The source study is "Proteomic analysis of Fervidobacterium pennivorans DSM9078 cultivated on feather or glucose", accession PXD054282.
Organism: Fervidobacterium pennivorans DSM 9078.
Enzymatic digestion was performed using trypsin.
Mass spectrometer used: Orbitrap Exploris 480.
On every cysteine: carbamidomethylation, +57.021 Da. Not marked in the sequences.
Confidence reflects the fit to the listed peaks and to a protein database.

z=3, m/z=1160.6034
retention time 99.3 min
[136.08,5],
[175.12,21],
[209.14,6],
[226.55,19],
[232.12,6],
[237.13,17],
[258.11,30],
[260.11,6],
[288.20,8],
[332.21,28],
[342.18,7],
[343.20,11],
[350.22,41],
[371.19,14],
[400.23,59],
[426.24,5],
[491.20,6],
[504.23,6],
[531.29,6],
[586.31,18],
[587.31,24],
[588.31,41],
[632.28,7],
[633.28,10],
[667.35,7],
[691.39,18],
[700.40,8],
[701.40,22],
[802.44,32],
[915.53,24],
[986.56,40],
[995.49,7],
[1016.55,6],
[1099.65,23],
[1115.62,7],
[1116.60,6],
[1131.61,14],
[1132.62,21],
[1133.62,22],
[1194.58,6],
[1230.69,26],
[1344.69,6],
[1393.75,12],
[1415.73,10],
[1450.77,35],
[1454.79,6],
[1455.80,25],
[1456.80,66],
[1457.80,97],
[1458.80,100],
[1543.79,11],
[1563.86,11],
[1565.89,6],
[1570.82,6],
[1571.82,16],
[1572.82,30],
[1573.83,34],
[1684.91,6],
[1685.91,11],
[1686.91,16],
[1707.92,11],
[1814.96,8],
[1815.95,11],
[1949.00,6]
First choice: HVIPPFPIDVNDAQTQGSLGYMIALTLGNELR
Posterior probability: 50%
Other candidates: HVIPPFPLDVNDAQTQGSLGYMIALTLGNELR (confidence 50%)
Leucine and isoleucine cannot be told apart here.
Precursor neutral mass: 3478.788 Da
Fragment ions (best match): y1 at 175.12, y2 at 288.20, y4 at 531.29, y5 at 588.31, y6 at 701.40, y7 at 802.44, y8 at 915.53, y9 at 986.56, y10 at 1099.65, y11 at 1230.69, y12 at 1393.75, y13 at 1450.77, y14 at 1563.86, y16 at 1707.92, b2 at 237.13, b3 at 350.22, b6 at 691.39, b9 at 1016.55, b10 at 1115.62, b12 at 1344.69, b13 at 1415.73, b14 at 1543.79, b3-H2O at 332.21, a2 at 209.14, internal PPF at 342.18, internal PPFPID at 667.35, Y immonium at 136.08